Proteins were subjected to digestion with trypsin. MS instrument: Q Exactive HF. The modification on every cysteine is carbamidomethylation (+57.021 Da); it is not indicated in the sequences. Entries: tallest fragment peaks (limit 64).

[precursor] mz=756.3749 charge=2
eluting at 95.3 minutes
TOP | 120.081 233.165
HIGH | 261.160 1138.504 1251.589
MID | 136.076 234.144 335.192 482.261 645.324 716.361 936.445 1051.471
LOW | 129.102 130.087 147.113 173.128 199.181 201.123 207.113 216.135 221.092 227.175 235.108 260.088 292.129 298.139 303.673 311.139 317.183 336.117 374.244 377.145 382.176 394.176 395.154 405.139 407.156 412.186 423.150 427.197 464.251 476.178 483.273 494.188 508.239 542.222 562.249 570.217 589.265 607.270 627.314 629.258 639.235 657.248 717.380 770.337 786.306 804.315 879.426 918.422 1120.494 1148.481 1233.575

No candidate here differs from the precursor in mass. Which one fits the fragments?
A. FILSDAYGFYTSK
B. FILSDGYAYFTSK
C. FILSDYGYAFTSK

FILSDGYAYFTSK, option B.

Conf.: high, 99%
Interpreted peaks: 120.08 -> imm. F, 129.10 -> y1-H2O, 130.09 -> y1-NH3, 136.08 -> imm. Y, 147.11 -> y1, 173.13 -> int(LS-CO), 199.18 -> int(IL-CO), 201.12 -> int(LS), 207.11 -> int(YA-CO), 216.14 -> y2-H2O, 221.09 -> int(GY), 227.18 -> int(IL), 233.17 -> a2, 234.14 -> y2, 235.11 -> int(YA), 260.09 -> int(SDG), 261.16 -> b2, 292.13 -> int(GYA), 311.14 -> int(YF), 317.18 -> y3-H2O, 335.19 -> y3, 336.12 -> int(DGY), 374.24 -> b3, 382.18 -> int(AYF), 394.18 -> int(YFT-H2O), 407.16 -> int(DGYA), 412.19 -> int(YFT), 423.15 -> int(SDGY), 464.25 -> y4-H2O, 482.26 -> y4, 627.31 -> y5-H2O, 645.32 -> y5, 716.36 -> y6, 879.43 -> y7, 936.45 -> y8, 1051.47 -> y9, 1120.49 -> y10-H2O, 1138.50 -> y10, 1233.58 -> y11-H2O, 1251.59 -> y11